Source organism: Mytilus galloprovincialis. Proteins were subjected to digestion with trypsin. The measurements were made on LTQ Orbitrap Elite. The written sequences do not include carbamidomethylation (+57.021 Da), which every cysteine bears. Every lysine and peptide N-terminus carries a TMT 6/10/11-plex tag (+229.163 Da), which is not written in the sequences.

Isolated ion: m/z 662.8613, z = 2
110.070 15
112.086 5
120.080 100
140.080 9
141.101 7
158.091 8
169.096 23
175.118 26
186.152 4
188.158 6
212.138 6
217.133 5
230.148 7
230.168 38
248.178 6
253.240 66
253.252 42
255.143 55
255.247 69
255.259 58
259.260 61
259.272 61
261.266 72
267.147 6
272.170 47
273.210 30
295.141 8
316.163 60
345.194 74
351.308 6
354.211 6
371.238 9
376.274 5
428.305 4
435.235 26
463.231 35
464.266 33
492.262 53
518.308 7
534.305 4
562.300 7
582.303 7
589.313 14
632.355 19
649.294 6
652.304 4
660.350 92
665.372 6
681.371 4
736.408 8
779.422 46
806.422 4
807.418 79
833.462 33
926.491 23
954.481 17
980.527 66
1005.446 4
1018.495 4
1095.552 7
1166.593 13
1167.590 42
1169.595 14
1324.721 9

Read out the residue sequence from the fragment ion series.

Precursor record: m/z 662.8613 | charge 2+ | neutral mass 1323.708 Da.

Here is the y series, read from the C-terminus and starting from water plus a proton (19.018):
y1 175.118: +156.100 = R
y2 272.170: +97.052 = P
y3 371.238: +99.068 = V
y4 518.308: +147.070 = F
y5 665.372: +147.064 = F
y6 736.408: +71.036 = A
y7 833.462: +97.054 = P
y8 980.527: +147.065 = F
End of the y ladder to MH+: 344.19 = D with the terminal +229.16

b ladder, read from the N-terminal end, beginning with a proton (1.007):
b1 345.194: +344.187 = D with the terminal +229.16
b2 492.262: +147.068 = F
b3 589.313: +97.051 = P
b4 660.350: +71.037 = A
b5 807.418: +147.068 = F
b6 954.481: +147.063 = F
Whole peptide (MH+, less water) minus the last b ion: 352.22 = a gap that this step does not resolve

The spectrum matches DFPAFFVPR, whose calculated mass is 1323.718 Da.

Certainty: 99%
Fragment matches: R-NH3 immonium at 112.086; F immonium at 120.080; internal-PA-CO at 141.101; y(1)-NH3 at 158.091; internal-PA at 169.096; y(1) at 175.118; tag ion at 230.168; y(2)-NH3 at 255.143; internal-FF-CO at 267.147; y(2) at 272.170; internal-FF at 295.141; internal-FPA at 316.163; b(1) at 345.194; y(3)-NH3 at 354.211; y(3) at 371.238; internal-FPAF at 463.231; a(2) at 464.266; b(2) at 492.262; y(4) at 518.308; internal-PAFFV at 562.300; b(3) at 589.313; a(4) at 632.355; b(4) at 660.350; y(5) at 665.372; y(6) at 736.408; a(5) at 779.422; b(5) at 807.418; y(7) at 833.462; a(6) at 926.491; b(6) at 954.481; y(8) at 980.527; p at 1324.721